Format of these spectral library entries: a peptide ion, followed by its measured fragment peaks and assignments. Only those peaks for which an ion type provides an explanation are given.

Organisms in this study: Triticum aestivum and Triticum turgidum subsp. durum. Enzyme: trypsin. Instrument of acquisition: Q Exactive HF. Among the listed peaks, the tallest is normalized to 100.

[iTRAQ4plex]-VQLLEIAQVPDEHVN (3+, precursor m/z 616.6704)
	'101.07': 7 (immonium Q)
	'110.07': 14 (immonium H)
	'145.11': 12 (intact tag)
	'200.10': 9 (int AQ)
	'209.14': 5 (int HV-CO)
	'237.13': 6 (int HV)
	'267.11': 9 (int EH)
	'342.13': 5 (int PDE)
	'355.66': 6 (y_6^2)
	'369.19': 5 (y_3)
	'372.23': 14 (b_2)
	'479.19': 21 (int PDEH)
	'485.32': 34 (b_3)
	'498.23': 5 (y_4)
	'578.25': 21 (int PDEHV)
	'598.41': 22 (b_4)
	'710.31': 39 (y_6)
	'727.44': 100 (b_5)
	'840.52': 28 (b_6)
	'911.57': 10 (b_7)
Confidence: confident, 99%

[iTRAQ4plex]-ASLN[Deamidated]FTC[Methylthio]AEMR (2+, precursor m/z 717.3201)
	'145.11': 30 (intact tag)
	'175.12': 26 (y_1)
	'188.15': 18 (a_1)
	'216.15': 19 (b_1)
	'285.17': 5 (b_2-H2O)
	'306.16': 24 (y_2)
	'388.26': 12 (a_3)
	'398.25': 6 (b_3-H2O)
	'416.26': 17 (b_3)
	'531.29': 39 (b_4)
	'678.36': 5 (b_5)
	'756.28': 7 (y_6)
	'903.35': 100 (y_7)
	'999.43': 5 (b_8)
	'1001.35': 6 (y_8-NH3)
	'1018.38': 74 (y_8)
	'1131.47': 5 (y_9)
	'1218.50': 21 (y_10)
Confidence: confident, 99%

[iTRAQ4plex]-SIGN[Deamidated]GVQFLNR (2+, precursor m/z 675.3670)
	'120.08': 3 (immonium F)
	'145.11': 11 (intact tag)
	'175.12': 8 (y_1)
	'204.15': 9 (a_1)
	'232.14': 20 (b_1)
	'272.13': 4 (y_2-NH3)
	'285.15': 2 (int GVQ)
	'289.16': 2 (y_2)
	'317.23': 3 (a_2)
	'345.22': 5 (b_2)
	'402.25': 7 (b_3)
	'517.27': 26 (b_4)
	'549.31': 4 (y_4)
	'574.29': 4 (b_5)
	'660.35': 2 (y_5-NH3)
	'673.36': 5 (b_6)
	'677.37': 4 (y_5)
	'776.44': 2 (y_6)
	'801.42': 6 (b_7)
	'816.43': 4 (y_7-NH3)
	'833.46': 81 (y_7)
	'930.47': 4 (b_8-H2O)
	'931.46': 5 (b_8-NH3)
	'948.49': 20 (b_8)
	'988.48': 3 (y_9-NH3)
	'1005.51': 35 (y_9)
	'1118.59': 22 (y_10)
	'1349.72': 100 (prec)
Confidence: confident, 99%

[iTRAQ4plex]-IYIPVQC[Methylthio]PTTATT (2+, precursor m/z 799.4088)
	'101.07': 7 (immonium Q)
	'145.11': 12 (intact tag)
	'203.10': 11 (y_2-H2O)
	'221.11': 8 (y_2)
	'230.20': 5 (a_1)
	'247.06': 4 (int C[Methylthio]P)
	'258.19': 13 (b_1)
	'325.19': 17 (int PVQ)
	'421.26': 54 (b_2)
	'474.18': 9 (int PVQC[Methylthio])
	'506.35': 21 (a_3)
	'534.34': 100 (b_3)
	'591.30': 9 (y_6)
	'631.39': 16 (b_4)
	'730.46': 28 (b_5)
	'858.52': 34 (b_6)
	'1007.51': 31 (b_7)
Confidence: confident, 99%

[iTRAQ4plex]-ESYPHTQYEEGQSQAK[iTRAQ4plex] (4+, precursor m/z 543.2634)
	'101.07': 23 (immonium Q)
	'102.05': 16 (immonium E)
	'110.07': 26 (immonium H)
	'136.08': 21 (immonium Y)
	'145.11': 25 (intact tag)
	'186.09': 13 (int GQ)
	'291.21': 76 (y_1)
	'362.25': 100 (y_2)
	'379.68': 18 (b_5^2)
	'421.20': 16 (b_6-H2O^2)
	'430.20': 10 (b_6^2)
	'446.23': 9 (y_7^2)
	'473.28': 48 (y_3-NH3)
	'485.23': 34 (b_7-H2O^2)
	'524.24': 39 (b_3)
	'575.76': 23 (b_8^2)
	'577.34': 28 (y_4)
	'621.30': 11 (b_4)
	'733.33': 15 (b_11^2)
	'758.36': 15 (b_5)
	'987.47': 54 (b_7)
	'1279.57': 68 (b_9)
	'1408.61': 37 (b_10)
Confidence: confident, 99%

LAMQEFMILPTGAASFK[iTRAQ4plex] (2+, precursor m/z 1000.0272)
	'101.07': 8 (immonium Q)
	'104.05': 5 (immonium M)
	'120.08': 7 (immonium F)
	'145.11': 10 (intact tag)
	'258.11': 7 (int QE)
	'260.10': 11 (int MQ)
	'291.21': 20 (y_1)
	'408.16': 6 (int EFM)
	'438.29': 14 (y_2)
	'525.32': 22 (y_3)
	'596.35': 9 (y_4)
	'720.34': 6 (b_6)
	'724.41': 7 (y_6)
	'851.38': 5 (b_7)
	'922.51': 100 (y_8)
	'964.46': 5 (b_8)
	'1035.59': 54 (y_9)
	'1148.68': 18 (y_10)
	'1279.73': 8 (y_11)
	'1426.79': 6 (y_12)
Confidence: confident, 99%